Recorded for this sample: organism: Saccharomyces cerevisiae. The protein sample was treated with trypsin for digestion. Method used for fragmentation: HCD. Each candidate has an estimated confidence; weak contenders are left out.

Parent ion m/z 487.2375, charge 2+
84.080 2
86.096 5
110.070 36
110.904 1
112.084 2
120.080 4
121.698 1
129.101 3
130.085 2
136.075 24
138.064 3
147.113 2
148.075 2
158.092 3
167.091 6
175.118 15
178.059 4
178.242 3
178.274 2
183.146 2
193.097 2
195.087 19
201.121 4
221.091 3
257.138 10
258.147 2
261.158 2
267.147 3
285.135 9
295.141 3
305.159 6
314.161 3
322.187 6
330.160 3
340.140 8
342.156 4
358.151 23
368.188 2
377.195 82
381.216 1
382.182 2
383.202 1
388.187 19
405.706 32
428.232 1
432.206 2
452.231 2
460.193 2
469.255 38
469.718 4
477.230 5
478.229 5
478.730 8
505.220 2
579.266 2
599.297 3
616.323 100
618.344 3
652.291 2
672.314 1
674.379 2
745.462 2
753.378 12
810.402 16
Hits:
1. YGHFFFR: secure
PTMs: none
Chemical formula: C50H60N12O9
Precursor mass error: -0.2 ppm
Specificity: one end was not made by the enzyme
Order not shown by the fragments: none
Peak annotations:
110.070	Imm-H
120.080	Imm-F
136.075	Imm-Y
158.092	y1-NH3
167.091	int(GH-CO)
175.118	y1
193.097	a2
195.087	int(GH)
221.091	b2
257.138	int(HF-CO)
267.147	int(FF-CO)
285.135	int(HF)
295.141	int(FF)
305.159	y2-NH3
322.187	y2
340.140	b3-H2O
342.156	int(GHF)
358.151	b3
377.195	y5^2
405.706	y6^2
432.206	int(HFF)
452.231	y3-NH3
469.255	y3
478.229	p-H2O^2
505.220	b4
599.297	y4-NH3
616.323	y4
652.291	b5
753.378	y5
810.402	y6